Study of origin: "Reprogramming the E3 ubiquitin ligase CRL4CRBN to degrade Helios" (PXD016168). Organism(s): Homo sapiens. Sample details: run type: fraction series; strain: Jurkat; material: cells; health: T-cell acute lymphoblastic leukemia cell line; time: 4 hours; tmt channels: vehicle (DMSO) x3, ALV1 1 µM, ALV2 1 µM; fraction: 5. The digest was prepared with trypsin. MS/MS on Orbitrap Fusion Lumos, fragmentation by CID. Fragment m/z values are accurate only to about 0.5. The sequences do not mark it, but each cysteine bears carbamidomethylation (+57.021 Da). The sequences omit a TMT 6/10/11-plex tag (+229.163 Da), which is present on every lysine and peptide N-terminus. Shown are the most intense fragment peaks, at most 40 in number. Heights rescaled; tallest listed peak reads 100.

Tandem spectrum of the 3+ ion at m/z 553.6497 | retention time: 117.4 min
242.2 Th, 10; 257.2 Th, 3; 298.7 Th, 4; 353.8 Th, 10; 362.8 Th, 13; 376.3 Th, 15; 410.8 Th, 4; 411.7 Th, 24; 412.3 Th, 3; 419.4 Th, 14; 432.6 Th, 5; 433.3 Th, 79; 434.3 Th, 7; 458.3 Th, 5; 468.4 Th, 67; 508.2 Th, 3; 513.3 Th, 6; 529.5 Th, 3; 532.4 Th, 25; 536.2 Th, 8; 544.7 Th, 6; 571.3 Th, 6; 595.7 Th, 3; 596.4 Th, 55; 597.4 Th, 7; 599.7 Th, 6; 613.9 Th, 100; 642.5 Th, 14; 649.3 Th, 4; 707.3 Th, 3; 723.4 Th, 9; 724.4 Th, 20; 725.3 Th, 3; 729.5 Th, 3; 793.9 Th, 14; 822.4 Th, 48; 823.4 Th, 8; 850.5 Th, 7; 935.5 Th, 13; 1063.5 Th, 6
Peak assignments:
376.3 y1 +K
433.3 y2 +G
596.4 y3 +Y
298.7 y3 2+
724.4 y4 +Q
362.8 y4 2+
419.4 y5 2+ +I
723.4 b4
822.4 b5 +V
411.7 b5 2+
935.5 b6 +I
468.4 b6 2+
1063.5 b7 +Q
532.4 b7 2+
613.9 b8 2+ +Y
642.5 b9 2+ +G
707.3 y4-NH3
434.3 y2 M+1
597.4 y3 M+1
725.3 y4 M+1
823.4 b5 M+1
Peptide call: YMQAVIQYGK
Confidence: 99%
Modified residues: only the fixed ones
Calculated monoisotopic mass: 1657.9267 Da
Backbone bonds with an ion: 6 of 9
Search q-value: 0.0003
Observed mass: 1657.927 Da
Residues the ladder does not order: Y1-A4